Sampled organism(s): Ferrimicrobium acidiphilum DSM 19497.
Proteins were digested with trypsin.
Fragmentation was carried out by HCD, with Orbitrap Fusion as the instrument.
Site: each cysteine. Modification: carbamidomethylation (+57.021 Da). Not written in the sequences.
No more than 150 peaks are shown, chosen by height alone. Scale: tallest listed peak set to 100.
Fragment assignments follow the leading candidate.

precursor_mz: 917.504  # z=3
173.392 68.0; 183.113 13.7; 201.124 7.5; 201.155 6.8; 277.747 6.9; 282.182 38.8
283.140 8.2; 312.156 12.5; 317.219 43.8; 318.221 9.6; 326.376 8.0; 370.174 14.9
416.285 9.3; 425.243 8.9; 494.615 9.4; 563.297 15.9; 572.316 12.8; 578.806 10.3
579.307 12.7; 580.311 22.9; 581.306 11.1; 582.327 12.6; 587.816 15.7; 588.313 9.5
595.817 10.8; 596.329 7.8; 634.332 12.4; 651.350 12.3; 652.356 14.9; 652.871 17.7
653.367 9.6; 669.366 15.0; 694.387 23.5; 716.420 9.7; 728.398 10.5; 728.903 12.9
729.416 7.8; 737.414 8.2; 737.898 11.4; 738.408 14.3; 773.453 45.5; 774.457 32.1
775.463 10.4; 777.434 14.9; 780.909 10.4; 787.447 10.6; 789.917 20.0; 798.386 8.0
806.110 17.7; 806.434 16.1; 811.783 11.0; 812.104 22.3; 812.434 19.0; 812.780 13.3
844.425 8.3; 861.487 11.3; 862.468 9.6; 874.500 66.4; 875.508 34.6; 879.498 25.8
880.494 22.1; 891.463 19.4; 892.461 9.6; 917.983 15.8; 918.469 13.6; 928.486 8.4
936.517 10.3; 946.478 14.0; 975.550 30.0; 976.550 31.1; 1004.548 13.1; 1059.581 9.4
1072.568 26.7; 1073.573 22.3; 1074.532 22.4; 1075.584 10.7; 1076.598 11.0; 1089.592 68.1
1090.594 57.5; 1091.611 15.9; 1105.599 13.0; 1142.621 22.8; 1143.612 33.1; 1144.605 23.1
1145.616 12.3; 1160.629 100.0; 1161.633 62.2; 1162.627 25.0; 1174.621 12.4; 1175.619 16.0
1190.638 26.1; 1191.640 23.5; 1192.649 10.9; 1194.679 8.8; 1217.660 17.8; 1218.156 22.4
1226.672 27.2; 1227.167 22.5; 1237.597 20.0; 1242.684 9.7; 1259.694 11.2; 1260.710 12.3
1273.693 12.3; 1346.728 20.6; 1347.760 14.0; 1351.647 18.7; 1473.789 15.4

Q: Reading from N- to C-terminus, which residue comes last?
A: Lysine, i.e. K.

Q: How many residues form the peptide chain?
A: Number of residues: 28.

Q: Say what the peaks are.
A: 317.219 y3 +AVK, 416.285 y4 +V, 773.453 y8, 874.500 y9 +T, 975.550 y10 +T, 1089.592 y11 +N, 1160.629 y12 +A, 1259.694 y13 +V, 1346.728 y14 +S, 936.517 y19(2+), 201.124 b2 +VT, 582.327 b6, 669.366 b7 +S, 879.498 b9 +PL, 976.550 b10 +P, 1190.638 b12 +VD, 1072.568 y11-NH3, 1142.621 y12-H2O, 1143.612 y12-NH3, 1242.684 y13-NH3, 1217.660 y25-NH3(2+), 183.113 b2-H2O, 282.182 b3-H2O, 651.350 b7-H2O, 861.487 b9-H2O, 862.468 b9-NH3, 1473.789 b15-H2O, 283.140 int. PAN, 312.156 int. PVD, 370.174 int. PANS, 425.243 int. LPVD, 580.311 int. PANSPL, 318.221 y3 iso1, 774.457 y8 iso1, 775.463 y8 iso2, 875.508 y9 iso1, 880.494 b9 iso1, 1073.573 y11-NH3 iso1, 1090.594 y11 iso1, 1144.605 y12-NH3 iso1, 1145.616 y12-NH3 iso2, 1161.633 y12 iso1, 1162.627 y12 iso2, 1191.640 b12 iso1, 1192.649 b12 iso2, 1218.156 y25-NH3(2+) iso1

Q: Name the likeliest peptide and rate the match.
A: VTVPANSPLPVDLTSVANTTGTQAVAVK
Assignment confidence: confident, 99%

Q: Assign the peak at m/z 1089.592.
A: The peak at m/z 1089.592 is y11: the last 11 residues (NTTGTQAVAVK), charge 1+.